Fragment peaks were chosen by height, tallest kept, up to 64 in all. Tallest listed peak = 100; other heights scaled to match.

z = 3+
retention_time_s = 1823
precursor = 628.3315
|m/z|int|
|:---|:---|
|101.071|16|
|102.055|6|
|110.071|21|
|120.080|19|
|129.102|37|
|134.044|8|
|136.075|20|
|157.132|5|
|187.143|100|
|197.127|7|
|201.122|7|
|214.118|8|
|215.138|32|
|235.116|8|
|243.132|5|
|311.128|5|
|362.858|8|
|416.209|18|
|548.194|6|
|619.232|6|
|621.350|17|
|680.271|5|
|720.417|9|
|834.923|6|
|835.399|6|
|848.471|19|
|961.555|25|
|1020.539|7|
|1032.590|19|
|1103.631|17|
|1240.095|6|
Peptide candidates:
* TLETDGYAAIQVTTGSKK (90%)
Theoretical neutral mass: 1881.9684 Da | Precursor error: +2.3 ppm | Share of listed intensity explained: 71% | From protein: Large ribosomal subunit protein uL3 (rplC, Q9KNY4) | Residues: 39-56 | Taxon: Vibrio cholerae | Residues whose order the peaks leave open: T1-L2, E3-Y7, T13-K18
Ions assigned: 621.35 [y6], 720.42 [y7], 848.47 [y8], 961.56 [y9], 1032.59 [y10], 1103.63 [y11], 834.92 [y16++], 215.14 [b2], 129.10 [y1-H2O], 197.13 [b2-H2O], 187.14 [a2], 201.12 [internal-VT], 243.13 [internal-LE], 101.07 [imm(Q)], 102.06 [imm(E)], 136.08 [imm(Y)]

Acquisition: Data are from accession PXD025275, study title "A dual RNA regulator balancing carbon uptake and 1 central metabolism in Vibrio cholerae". Taxon: Vibrio cholerae O1 biovar El Tor str. N16961. Sample details: material: cell lysate immunoprecipitate; genotype: wild type with SPA-tagged vcdP over-expression plasmid; treatment: anti-FLAG pull-down; medium: LB; time: mid-log phase. Enzyme used for proteolysis: trypsin. Instrument = Q Exactive Plus; fragmentation = HCD.